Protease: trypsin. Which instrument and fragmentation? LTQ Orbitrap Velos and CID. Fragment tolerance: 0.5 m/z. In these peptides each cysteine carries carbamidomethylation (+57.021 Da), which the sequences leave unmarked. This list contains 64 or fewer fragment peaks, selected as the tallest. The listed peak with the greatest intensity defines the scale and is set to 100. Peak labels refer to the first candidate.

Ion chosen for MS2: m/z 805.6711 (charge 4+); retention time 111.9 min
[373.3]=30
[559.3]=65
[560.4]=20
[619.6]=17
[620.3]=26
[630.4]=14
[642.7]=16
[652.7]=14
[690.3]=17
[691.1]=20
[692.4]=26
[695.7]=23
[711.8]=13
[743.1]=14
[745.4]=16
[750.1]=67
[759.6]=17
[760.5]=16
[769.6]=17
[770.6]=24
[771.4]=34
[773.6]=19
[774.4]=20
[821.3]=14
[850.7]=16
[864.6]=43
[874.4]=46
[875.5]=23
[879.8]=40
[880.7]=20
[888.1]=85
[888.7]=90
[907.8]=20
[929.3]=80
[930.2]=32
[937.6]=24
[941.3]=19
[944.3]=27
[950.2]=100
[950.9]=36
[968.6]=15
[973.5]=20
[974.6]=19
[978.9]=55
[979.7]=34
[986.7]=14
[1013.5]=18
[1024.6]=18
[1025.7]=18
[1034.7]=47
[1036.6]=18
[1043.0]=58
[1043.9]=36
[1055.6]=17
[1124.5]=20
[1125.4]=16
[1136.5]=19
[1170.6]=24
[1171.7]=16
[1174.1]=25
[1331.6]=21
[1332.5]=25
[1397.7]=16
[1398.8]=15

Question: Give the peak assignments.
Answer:
950.2 → b25+++
888.7 → y15++
888.1 → b24+++
929.3 → b17++
750.1 → b20+++
559.3 → y4
1043.0 → b19++
978.9 → b18++
874.4 → y7
864.6 → b23+++
879.8 → b16++
373.3 → y3
1174.1 → b21++
695.7 → b19+++
875.5 → y7 isotope
1331.6 → b24++
560.4 → y4 isotope
1124.5 → b20++
973.5 → y8
773.6 → b7
1136.5 → y9
759.6 → y6
1055.6 → b10
821.3 → b22+++
630.4 → y5

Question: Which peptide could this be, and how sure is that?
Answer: IPVLVHNGKPVCESLNVVQYVDEAWPEK
Confidence: 0.99

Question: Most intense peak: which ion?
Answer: m/z 950.2 is labelled b25+++, which refers to the first 25 residues (IPVLVHNGKPVCESLNVVQYVDEAW), charge 3+.

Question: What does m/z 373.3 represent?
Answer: m/z 373.3 is assigned as y3, that is, the last 3 residues (PEK), charge 1+.

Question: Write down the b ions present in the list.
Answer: b7, b10, b16, b17, b18, b19, b20, b21, b22, b23, b24 and b25.

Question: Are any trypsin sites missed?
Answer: The peptide contains none.